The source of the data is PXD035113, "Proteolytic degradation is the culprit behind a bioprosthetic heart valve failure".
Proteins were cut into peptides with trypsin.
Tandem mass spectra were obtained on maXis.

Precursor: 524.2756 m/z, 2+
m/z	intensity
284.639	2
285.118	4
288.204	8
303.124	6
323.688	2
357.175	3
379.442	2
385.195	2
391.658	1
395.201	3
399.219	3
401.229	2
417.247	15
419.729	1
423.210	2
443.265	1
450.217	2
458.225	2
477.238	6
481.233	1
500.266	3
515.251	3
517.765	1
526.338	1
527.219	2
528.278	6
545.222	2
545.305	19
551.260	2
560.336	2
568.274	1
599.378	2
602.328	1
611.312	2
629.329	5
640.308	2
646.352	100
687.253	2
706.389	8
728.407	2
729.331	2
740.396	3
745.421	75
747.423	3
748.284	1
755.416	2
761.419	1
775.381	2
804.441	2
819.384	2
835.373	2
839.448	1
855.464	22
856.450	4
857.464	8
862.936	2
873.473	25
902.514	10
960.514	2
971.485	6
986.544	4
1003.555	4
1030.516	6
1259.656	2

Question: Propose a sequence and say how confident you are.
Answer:
1. SSQVTQELR, near certain

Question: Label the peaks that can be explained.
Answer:
285.12,b3-H2O
288.20,y2
417.25,y3
458.23,internal-VTQE
528.28,y4-NH3
545.31,y4
629.33,y5-NH3
646.35,y5
745.42,y6
855.46,y7-H2O
856.45,y7-NH3
873.47,y7
960.51,y8

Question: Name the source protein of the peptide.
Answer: Apolipoprotein E (APOE, P02649), residues 71 to 79.

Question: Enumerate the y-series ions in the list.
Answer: y2, y3, y4, y5, y6, y7 and y8.